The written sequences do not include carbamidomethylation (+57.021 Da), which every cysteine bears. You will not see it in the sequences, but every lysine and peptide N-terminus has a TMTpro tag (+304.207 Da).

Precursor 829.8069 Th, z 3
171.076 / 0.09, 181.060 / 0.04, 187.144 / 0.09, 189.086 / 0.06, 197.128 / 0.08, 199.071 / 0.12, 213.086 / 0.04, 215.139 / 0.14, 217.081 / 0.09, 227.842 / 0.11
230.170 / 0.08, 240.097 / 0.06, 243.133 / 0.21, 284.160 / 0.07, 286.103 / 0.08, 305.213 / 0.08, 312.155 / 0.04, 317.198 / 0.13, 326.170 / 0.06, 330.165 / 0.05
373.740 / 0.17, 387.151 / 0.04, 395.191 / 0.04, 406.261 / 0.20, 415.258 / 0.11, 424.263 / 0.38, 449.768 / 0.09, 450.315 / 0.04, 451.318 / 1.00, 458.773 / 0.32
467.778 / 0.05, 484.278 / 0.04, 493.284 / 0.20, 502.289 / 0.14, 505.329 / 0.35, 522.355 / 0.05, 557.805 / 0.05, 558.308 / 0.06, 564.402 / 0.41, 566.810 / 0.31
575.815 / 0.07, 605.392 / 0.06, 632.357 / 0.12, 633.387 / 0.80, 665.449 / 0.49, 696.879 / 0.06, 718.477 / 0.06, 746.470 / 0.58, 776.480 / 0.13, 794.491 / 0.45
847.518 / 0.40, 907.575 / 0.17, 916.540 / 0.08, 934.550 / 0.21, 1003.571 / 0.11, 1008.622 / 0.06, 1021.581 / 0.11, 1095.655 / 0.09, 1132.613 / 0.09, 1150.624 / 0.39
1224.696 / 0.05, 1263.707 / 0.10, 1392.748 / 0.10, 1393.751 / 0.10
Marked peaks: 171.08 -> internal TS-H2O, 187.14 -> internal LT-CO, 189.09 -> internal TS, 197.13 -> internal LT-H2O, 199.07 -> internal SE-H2O, 215.14 -> internal LT, 217.08 -> internal SE, 243.13 -> internal EL, 305.21 -> whole tag, 312.16 -> internal SEL-H2O, 330.17 -> internal SEL, 406.26 -> b1, 451.32 -> y1, 505.33 -> b2, 564.40 -> y2, 605.39 -> a3, 633.39 -> b3, 665.45 -> y3, 718.48 -> a4, 746.47 -> b4, 776.48 -> y4-H2O, 794.49 -> y4, 847.52 -> b5, 907.58 -> y5, 916.54 -> b6-H2O, 934.55 -> b6, 1003.57 -> b7-H2O, 1008.62 -> y6, 1021.58 -> b7, 1095.66 -> y7, 1132.61 -> b8-H2O, 1150.62 -> b8, 1224.70 -> y8, 1263.71 -> b9, 1392.75 -> b10, 1393.75 -> b10 M+1
Best match: TVQLTSSELESTLETLK
Confidence in the match: 99%
Precursor error: +0.5 ppm | Matched intensity: 71% | Cleavages seen: 16 of 16 | Protein: Leucine-rich PPR motif-containing protein, mitochondrial (LRPPRC, P42704) | Observed mass: 2486.399 Da | Order not shown by the fragments: none

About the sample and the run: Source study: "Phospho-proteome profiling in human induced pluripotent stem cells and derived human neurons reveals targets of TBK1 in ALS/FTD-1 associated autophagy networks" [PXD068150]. The origin of the sample is Homo sapiens. The sample: method: TMTpro 18-plex, Orbitrap HCD MS2. Cleavage enzyme: trypsin. Fragmentation technique: HCD.